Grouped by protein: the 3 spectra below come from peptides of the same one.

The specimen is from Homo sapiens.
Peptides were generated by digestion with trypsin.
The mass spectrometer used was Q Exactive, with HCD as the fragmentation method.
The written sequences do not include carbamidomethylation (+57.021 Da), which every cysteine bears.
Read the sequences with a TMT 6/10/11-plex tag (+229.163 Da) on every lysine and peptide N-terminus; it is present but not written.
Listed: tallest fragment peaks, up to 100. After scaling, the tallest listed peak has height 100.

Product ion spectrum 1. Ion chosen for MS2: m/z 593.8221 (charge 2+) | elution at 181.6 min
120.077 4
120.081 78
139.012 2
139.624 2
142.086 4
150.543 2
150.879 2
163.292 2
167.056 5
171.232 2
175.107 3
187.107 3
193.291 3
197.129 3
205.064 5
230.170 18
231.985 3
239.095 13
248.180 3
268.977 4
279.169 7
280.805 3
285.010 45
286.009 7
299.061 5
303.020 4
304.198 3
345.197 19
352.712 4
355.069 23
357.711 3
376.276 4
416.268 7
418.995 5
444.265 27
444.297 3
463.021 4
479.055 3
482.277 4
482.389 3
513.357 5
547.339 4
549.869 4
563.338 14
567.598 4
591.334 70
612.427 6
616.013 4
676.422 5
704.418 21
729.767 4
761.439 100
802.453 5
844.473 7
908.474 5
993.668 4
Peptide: DVFLGM(ox)FL [99%]
Peak assignments:
y2: 279.169
b1: 345.197
b2: 444.265
b3: 591.334
b4: 704.418
b5: 761.439
b6: 908.474
b6-CH4SO: 844.473
a2: 416.268
a3: 563.338
a4: 676.422
int GM(ox): 205.064
imm. F: 120.081
intact tag: 230.170

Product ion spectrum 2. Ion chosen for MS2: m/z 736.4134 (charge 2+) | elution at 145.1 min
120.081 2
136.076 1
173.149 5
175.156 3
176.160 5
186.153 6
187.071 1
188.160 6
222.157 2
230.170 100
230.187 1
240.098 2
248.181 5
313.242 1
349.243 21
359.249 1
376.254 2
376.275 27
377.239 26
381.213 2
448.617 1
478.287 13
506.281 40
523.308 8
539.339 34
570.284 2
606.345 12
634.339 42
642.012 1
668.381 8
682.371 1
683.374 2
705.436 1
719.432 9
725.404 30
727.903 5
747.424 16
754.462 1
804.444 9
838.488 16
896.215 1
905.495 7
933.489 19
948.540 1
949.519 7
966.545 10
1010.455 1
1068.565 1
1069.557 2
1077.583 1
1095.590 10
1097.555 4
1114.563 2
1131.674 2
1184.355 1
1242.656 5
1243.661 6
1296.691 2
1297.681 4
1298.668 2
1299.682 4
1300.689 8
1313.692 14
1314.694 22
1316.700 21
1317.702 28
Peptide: FEQLGEYK [99%]
Peak assignments:
y1: 376.275
y2: 539.339
y3: 668.381
y4: 725.404
y5: 838.488
y6: 966.545
y7: 1095.590
b1: 377.239
b2: 506.281
b3: 634.339
b4: 747.424
b5: 804.444
b6: 933.489
y1-NH3: 359.249
y6-H2O: 948.540
y6-NH3: 949.519
y7-H2O: 1077.583
a1: 349.243
a2: 478.287
a3: 606.345
a4: 719.432
a6: 905.495
precursor-NH3++: 727.903
int GE: 187.071
imm. F: 120.081
imm. Y: 136.076
intact tag: 230.170

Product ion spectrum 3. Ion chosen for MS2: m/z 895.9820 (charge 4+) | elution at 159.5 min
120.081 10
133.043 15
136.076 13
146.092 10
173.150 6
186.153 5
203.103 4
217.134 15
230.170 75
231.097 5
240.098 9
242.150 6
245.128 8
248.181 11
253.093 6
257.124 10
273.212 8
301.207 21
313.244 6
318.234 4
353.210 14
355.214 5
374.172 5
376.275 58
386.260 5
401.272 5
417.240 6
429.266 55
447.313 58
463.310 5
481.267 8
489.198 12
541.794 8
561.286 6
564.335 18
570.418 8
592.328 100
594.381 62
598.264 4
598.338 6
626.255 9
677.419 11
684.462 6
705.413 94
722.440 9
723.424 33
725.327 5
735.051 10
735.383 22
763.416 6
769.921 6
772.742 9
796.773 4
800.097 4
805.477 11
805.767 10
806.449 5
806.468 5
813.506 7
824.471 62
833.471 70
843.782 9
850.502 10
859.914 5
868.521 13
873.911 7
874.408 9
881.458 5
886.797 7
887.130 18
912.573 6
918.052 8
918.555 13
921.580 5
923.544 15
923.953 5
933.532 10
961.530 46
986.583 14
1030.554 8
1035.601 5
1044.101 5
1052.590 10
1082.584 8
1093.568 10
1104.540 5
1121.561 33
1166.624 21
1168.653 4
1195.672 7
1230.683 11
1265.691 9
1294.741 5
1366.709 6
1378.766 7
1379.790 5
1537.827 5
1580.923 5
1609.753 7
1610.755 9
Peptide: AQYLQQCPFEDHVKLVNEVTEFAK [99%]
Peak assignments:
y1: 376.275
y2: 447.313
y3: 594.381
y4: 723.424
y5: 824.471
y6: 923.544
y7: 1052.590
y8: 1166.624
y9: 1265.691
y10: 1378.766
y11++: 868.521
y12++: 918.052
y13++: 986.583
y14++: 1044.101
y17++: 1230.683
b1: 301.207
b2: 429.266
b3: 592.328
b4: 705.413
b5: 833.471
b6: 961.530
b7: 1121.561
b11: 1609.753
b12++: 873.911
b14+++: 735.051
b15+++: 772.742
b16+++: 805.767
b17+++: 843.782
b18+++: 886.797
y4-H2O++: 353.210
b7-NH3: 1104.540
a1: 273.212
a2: 401.272
a3: 564.335
a4: 677.419
a5: 805.477
a6: 933.532
a7: 1093.568
int TE-CO: 203.103
int PF-CO: 217.134
int TE: 231.097
int LQ: 242.150
int PF: 245.128
int DH: 253.093
int QQ: 257.124
int PFE: 374.172
int PFED: 489.198
int VKL: 570.418
int PFEDH: 626.255
int KLVN: 684.462
int PFEDHV: 725.327
imm. F: 120.081
imm. C(cam): 133.043
imm. Y: 136.076
intact tag: 230.170
b14+++ M+1: 735.383
b12++ M+1: 874.408
b18+++ M+1: 887.130
y12++ M+1: 918.555
b11 M+1: 1610.755

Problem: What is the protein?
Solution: Albumin (ALB, P02768).

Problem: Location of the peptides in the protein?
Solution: AQYLQQCPFEDHVKLVNEVTEFAK (52-75), DVFLGMFL (348-355), FEQLGEYK (419-426).

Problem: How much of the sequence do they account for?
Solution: 7%, that is 40 of 609 residues.